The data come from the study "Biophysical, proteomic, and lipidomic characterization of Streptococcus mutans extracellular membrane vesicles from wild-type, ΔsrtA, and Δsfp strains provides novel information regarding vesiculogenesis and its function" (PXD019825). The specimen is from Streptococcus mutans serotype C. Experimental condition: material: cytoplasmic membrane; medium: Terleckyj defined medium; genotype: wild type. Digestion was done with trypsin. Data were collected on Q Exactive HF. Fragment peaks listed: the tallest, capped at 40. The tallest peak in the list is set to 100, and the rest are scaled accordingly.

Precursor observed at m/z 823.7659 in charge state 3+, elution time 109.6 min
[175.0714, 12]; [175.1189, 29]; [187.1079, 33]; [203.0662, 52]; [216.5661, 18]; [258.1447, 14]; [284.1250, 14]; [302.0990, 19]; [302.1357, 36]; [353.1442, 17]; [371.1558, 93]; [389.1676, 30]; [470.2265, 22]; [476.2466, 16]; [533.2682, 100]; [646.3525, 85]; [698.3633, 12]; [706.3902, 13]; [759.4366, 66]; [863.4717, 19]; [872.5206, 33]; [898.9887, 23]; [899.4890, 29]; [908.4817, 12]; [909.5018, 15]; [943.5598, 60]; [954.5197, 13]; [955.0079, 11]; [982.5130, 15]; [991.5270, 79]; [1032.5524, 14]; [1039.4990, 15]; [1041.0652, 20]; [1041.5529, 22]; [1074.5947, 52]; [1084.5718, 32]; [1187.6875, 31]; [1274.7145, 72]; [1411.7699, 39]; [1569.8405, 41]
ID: SDVSVGQAGVGTHSLMALLIGTAER [0.99]
Mods: none
Elemental formula: C104H177N31O36S
Precursor mass error: +2.6 ppm
Backbone bonds with an ion: 18 of 24
Neutral mass: 2468.276 Da
Residues whose order the peaks leave open: S1-D2, G6-Q7, G9-V10, G11-T12, T22-E24
Ion assignments:
533.27 → y5
371.16 → b4-H2O
646.35 → y6
991.53 → y20++
1274.71 → y12
759.44 → y7
943.56 → y9
203.07 → b2
1074.59 → y10
1569.84 → y15
1411.77 → y13
302.14 → b3
872.52 → y8
187.11 → VS internal
1084.57 → y22++
1187.69 → y11
389.17 → b4
175.12 → y1
899.49 → y18++ iso1
898.99 → y18++
470.23 → b5-H2O
1041.07 → y21++
863.47 → y17++
476.25 → y4
982.51 → y20-H2O++
258.14 → VGT internal
1032.55 → y21-NH3++
284.13 → b3-H2O
706.39 → y13++
175.07 → a2